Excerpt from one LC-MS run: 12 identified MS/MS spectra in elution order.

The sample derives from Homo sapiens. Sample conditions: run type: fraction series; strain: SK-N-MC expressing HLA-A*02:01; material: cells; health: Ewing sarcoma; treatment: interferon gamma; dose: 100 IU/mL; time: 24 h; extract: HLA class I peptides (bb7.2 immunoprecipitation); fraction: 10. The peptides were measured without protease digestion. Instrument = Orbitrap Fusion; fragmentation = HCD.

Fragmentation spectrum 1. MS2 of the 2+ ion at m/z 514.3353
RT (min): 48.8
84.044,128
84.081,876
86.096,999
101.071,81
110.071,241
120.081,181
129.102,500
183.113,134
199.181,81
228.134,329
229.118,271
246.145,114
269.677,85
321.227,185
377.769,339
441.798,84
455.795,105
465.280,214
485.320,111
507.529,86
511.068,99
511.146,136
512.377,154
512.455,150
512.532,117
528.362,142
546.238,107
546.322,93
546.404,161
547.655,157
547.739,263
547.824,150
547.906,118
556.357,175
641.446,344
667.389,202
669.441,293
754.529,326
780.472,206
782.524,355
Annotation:
y2	246.145
b4	485.320
b5	556.357
b6	669.441
b7	782.524
b8(2+)	455.795
y2-H2O	228.134
y2-NH3	229.118
b5-H2O(2+)	269.677
a5	528.362
a6	641.446
a7	754.529
imm. Q-NH3	84.044
imm. K-NH3	84.081
imm. L/I	86.096
imm. Q	101.071
Best hit: RLSKALIQV
Match confidence: very strong

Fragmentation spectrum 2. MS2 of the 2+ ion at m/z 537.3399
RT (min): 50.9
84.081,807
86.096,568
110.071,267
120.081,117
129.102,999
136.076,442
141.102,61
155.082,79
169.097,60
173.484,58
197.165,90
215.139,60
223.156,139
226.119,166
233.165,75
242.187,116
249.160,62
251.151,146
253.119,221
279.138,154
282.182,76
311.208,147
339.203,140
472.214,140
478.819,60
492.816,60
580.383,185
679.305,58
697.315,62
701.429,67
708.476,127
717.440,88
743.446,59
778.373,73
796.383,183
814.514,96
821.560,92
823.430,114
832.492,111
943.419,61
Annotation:
y2	253.119
y8	832.492
b2	242.187
b6	580.383
b7	708.476
b8	821.560
b9(2+)	492.816
b3-NH3	282.182
int(GPA)	226.119
int(LGPA)	339.203
imm. K-NH3	84.081
imm. L/I	86.096
imm. Y	136.076
Best hit: KLGPALKIYA
Match confidence: very strong

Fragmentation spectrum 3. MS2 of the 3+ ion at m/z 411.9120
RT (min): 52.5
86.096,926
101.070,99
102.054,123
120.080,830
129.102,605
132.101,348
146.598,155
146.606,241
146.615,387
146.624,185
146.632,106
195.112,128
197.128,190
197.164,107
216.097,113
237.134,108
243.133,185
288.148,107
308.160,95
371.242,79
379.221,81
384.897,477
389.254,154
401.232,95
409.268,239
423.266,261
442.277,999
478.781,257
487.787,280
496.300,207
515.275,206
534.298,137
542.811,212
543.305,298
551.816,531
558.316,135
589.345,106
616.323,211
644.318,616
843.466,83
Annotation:
y1	132.101
b3	389.254
b7(2+)	423.266
b8(2+)	487.787
b9(2+)	551.816
y2-NH3	243.133
b3-H2O	371.242
b8-H2O(2+)	478.781
b9-H2O(2+)	542.811
b9-NH3(2+)	543.305
int(SQ)	216.097
imm. L/I	86.096
imm. Q	101.070
imm. E	102.054
imm. F	120.080
Best hit: KLFKSQIEQL
Match confidence: strong

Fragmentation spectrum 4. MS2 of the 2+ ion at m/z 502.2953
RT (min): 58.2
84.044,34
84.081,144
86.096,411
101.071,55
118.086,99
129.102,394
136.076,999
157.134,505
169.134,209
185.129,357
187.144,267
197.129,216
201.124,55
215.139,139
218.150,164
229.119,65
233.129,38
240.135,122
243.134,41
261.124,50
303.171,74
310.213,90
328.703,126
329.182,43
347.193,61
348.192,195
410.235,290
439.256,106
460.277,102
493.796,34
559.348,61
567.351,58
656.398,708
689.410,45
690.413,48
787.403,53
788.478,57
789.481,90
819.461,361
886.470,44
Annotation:
y2	218.150
y3	347.193
y4	460.277
y5	559.348
y6	656.398
y6(2+)	328.703
y7	819.461
y7(2+)	410.235
b2	185.129
b3	348.192
y2-NH3	201.124
y3-H2O	329.182
a2	157.134
int(PV-CO)	169.134
int(PV)	197.129
int(LE-CO)	215.139
int(YP-CO)	233.129
int(LE)	243.134
int(YP)	261.124
int(PVL)	310.213
int(PVLE)	439.256
int(PVLEK)	567.351
imm. E-H2O	84.044
imm. K-NH3	84.081
imm. L/I	86.096
imm. Y	136.076
Best hit: ALYPVLEKA
Match confidence: very strong

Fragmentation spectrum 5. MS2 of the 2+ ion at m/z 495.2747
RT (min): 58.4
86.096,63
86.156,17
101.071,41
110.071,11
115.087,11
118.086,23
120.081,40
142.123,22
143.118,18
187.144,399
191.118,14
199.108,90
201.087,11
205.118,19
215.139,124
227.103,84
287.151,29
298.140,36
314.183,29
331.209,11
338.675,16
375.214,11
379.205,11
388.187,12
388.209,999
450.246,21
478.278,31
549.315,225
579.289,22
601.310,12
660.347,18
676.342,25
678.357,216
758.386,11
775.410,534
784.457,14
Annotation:
y1	118.086
y3	331.209
y4	478.278
y5	549.315
y6	678.357
y7	775.410
y7(2+)	388.209
b2	215.139
y3-NH3	314.183
y6-H2O	660.347
y7-NH3	758.386
y7-H2O(2+)	379.205
a2	187.144
int(PE-CO)	199.108
int(EA)	201.087
int(PE)	227.103
int(PEA)	298.140
int(AFR)	375.214
int(PEAFR)	601.310
imm. L/I	86.096
imm. F	120.081
Best hit: TIPEAFRGV
Match confidence: very strong

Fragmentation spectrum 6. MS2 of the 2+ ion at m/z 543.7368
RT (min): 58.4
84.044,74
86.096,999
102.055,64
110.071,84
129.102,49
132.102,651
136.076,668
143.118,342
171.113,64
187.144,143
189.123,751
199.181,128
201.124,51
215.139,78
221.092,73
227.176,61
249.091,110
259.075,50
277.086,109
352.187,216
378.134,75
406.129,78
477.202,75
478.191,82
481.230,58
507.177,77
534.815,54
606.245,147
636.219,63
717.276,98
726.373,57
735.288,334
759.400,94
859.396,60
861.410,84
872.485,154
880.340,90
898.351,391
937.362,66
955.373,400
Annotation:
y1	132.102
y2	189.123
y3	352.187
y4	481.230
b2	201.124
b4	477.202
b5	606.245
b6	735.288
b7	898.351
b8	955.373
y2-H2O	171.113
b6-H2O	717.276
b7-H2O	880.340
b8-H2O	937.362
int(YG)	221.092
int(TM[Oxidation])	249.091
int(M[Oxidation]E-H2O)	259.075
int(M[Oxidation]E)	277.086
int(TM[Oxidation]E)	378.134
int(M[Oxidation]EE)	406.129
int(TM[Oxidation]EE)	507.177
imm. E-H2O	84.044
imm. L/I	86.096
imm. E	102.055
imm. Y	136.076
Best hit: VTM[Oxidation]EEEYGL
Match confidence: very strong

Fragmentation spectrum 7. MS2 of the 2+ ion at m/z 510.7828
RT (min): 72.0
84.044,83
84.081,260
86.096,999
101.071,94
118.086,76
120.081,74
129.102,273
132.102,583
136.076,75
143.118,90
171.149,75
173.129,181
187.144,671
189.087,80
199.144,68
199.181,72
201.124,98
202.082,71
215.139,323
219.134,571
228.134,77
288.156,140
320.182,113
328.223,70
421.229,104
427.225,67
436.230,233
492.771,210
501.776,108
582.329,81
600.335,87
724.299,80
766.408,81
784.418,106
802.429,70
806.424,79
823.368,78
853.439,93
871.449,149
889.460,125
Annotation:
y1	132.102
y2	219.134
y3	320.182
y4	421.229
y8	806.424
b2	215.139
b3	328.223
b6	600.335
b8	802.429
b9	889.460
y2-H2O	201.124
b6-H2O	582.329
b8-H2O	784.418
b9-H2O	871.449
a2	187.144
parent-H2O(2+)	501.776
int(TS)	189.087
int(NS)	202.082
int(LN)	228.134
imm. L/I	86.096
Best hit: TLLNSATTSL
Match confidence: very strong

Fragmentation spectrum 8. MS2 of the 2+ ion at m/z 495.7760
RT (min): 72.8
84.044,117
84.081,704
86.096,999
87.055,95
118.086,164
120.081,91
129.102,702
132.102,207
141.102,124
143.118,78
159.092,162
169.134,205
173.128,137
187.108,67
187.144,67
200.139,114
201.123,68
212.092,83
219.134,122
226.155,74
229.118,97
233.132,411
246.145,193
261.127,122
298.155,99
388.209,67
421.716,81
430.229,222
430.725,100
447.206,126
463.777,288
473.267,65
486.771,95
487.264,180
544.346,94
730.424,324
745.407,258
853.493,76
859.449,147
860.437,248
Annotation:
y1	132.102
y2	246.145
y5	544.346
y6	730.424
b2	261.127
b3	447.206
b6	745.407
b7	859.449
b7(2+)	430.229
y2-NH3	229.118
b7-NH3(2+)	421.716
a2	233.132
parent-CH4SO(2+)	463.777
parent-H2O(2+)	486.771
parent-NH3(2+)	487.264
imm. K-NH3	84.081
imm. L/I	86.096
imm. N	87.055
imm. W	159.092
Best hit: M[Oxidation]LWKGINL
Match confidence: strong

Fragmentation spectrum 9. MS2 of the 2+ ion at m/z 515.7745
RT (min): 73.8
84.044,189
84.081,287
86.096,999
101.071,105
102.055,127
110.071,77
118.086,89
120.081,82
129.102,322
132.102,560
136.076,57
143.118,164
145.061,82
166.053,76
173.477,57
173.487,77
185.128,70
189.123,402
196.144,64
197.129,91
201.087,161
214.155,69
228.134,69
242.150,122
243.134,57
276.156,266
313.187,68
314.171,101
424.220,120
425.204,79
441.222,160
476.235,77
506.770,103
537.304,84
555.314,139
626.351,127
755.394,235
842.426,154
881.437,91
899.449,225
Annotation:
y1	132.102
y2	189.123
y3	276.156
y5	476.235
b2	242.150
b3	313.187
b5	555.314
b6	626.351
b7	755.394
b8	842.426
b9	899.449
b4-H2O	424.220
b4-NH3	425.204
b5-H2O	537.304
b9-H2O	881.437
a1	101.071
a2	214.155
parent-H2O(2+)	506.770
int(SG)	145.061
int(LA)	185.128
int(AE)	201.087
int(EI)	243.134
int(LAE)	314.171
imm. E-H2O	84.044
imm. L/I	86.096
imm. E	102.055
Best hit: QLAEIAESGL
Match confidence: very strong

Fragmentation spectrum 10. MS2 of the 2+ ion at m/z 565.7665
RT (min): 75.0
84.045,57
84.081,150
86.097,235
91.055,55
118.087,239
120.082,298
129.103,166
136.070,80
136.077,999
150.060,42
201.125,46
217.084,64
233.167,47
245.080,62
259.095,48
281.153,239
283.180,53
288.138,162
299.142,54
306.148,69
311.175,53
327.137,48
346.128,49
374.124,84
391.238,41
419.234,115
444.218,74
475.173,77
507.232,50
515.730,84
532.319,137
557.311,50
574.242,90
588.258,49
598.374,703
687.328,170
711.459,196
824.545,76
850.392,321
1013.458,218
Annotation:
y1	118.087
y2	281.153
y3	444.218
b2	201.125
b5	574.242
b6	687.328
b7	850.392
b8	1013.458
int(TD)	217.084
int(DE)	245.080
int(EE)	259.095
int(YY-CO)	299.142
int(YY)	327.137
int(TDE)	346.128
int(DEE)	374.124
int(TDEE)	475.173
imm. E-H2O	84.045
imm. L/I	86.097
imm. Y	136.077
Best hit: VTDEEIYYV
Match confidence: very strong

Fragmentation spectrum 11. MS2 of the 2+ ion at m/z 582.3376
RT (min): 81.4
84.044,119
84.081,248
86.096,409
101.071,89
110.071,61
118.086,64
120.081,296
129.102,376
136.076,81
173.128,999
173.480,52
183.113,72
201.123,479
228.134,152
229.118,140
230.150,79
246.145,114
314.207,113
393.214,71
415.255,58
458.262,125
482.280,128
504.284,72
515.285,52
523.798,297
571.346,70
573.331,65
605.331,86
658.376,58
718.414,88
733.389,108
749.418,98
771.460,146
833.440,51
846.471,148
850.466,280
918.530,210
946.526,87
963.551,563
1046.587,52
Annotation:
y1	118.086
y2	246.145
y3	393.214
y6	749.418
y7	850.466
y8	963.551
y8(2+)	482.280
b2	201.123
b3	314.207
b4	415.255
b6	658.376
b7	771.460
b8	918.530
b9	1046.587
b9(2+)	523.798
y2-H2O	228.134
y2-NH3	229.118
y7-NH3	833.440
y8-NH3	946.526
b2-H2O	183.113
b9-NH3(2+)	515.285
a2	173.128
parent-H2O(2+)	573.331
int(TK)	230.150
int(ITKD)	458.262
int(KDLF)	504.284
imm. Q-NH3	84.044
imm. K-NH3	84.081
imm. L/I	86.096
imm. Q	101.071
imm. F	120.081
Best hit: SIITKDLFQV
Match confidence: very strong

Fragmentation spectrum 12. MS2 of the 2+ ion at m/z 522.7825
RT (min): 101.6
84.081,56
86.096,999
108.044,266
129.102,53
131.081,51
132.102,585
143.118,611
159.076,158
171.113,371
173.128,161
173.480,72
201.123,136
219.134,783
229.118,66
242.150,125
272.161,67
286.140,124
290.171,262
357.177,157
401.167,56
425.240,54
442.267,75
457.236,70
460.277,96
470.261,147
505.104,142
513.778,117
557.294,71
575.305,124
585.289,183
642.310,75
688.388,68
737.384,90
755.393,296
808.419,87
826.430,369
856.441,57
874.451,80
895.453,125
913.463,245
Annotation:
y1	132.102
y2	219.134
y3	290.171
y5	460.277
y6	575.305
y7	688.388
y9	874.451
b2	171.113
b3	242.150
b4	357.177
b5	470.261
b6	585.289
b7	642.310
b8	755.393
b9	826.430
b10	913.463
y2-H2O	201.123
y3-H2O	272.161
y5-H2O	442.267
y6-H2O	557.294
y9-H2O	856.441
b8-H2O	737.384
b9-H2O	808.419
b10-H2O	895.453
a2	143.118
parent-H2O(2+)	513.778
int(AS-CO)	131.081
int(AS)	159.076
int(DL)	229.118
int(LDG)	286.140
int(DLDG)	401.167
imm. L/I	86.096
Best hit: GLADLDGIASL
Match confidence: very strong